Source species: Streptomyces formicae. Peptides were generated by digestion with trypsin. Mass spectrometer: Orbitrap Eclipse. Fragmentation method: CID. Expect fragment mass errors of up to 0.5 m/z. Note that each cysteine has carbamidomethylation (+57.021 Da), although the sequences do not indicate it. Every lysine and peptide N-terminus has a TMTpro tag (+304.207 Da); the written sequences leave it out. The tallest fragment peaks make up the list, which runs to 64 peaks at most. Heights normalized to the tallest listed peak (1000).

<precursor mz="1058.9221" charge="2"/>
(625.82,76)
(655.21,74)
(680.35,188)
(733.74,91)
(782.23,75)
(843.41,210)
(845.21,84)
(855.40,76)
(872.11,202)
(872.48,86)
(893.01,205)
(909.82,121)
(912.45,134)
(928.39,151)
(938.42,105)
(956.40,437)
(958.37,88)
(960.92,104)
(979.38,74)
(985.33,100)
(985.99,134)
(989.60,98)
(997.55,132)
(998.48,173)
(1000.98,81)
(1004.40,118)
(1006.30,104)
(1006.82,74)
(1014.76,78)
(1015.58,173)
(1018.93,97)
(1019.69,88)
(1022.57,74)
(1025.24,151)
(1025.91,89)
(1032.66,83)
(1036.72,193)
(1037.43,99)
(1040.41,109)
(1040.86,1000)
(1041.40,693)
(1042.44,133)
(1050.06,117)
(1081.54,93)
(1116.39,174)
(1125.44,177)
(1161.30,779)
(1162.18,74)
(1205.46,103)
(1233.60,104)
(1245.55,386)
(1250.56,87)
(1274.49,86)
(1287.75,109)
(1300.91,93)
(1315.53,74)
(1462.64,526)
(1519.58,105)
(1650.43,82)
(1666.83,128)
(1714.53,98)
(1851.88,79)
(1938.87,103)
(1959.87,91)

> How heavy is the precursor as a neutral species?
Result 2115.830 Da; calc: (m/z − 1.00728) × 2.

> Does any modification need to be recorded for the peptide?
No modification to report.

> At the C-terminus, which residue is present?
The residue is serine (S).

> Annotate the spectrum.
655.21  y7
1161.30  y11
1274.49  y12
680.35  b4
843.41  b5
956.40  b6
1116.39  b7
1245.55  b8
1462.64  b10
1519.58  b11
1851.88  b15
938.42  b6-H2O
928.39  a6
1050.06  precursor-H2O++
1162.18  y11 isotope

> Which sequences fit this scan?
AGSCYICEGCGSTSGCS
Estimated confidence: 99%

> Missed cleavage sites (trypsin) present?
There are none.

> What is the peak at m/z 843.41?
The identity of the m/z 843.41 peak is b5: the first 5 residues (AGSCY), charge 1+.

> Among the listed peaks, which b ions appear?
b4, b5, b6, b7, b8, b10, b11 and b15.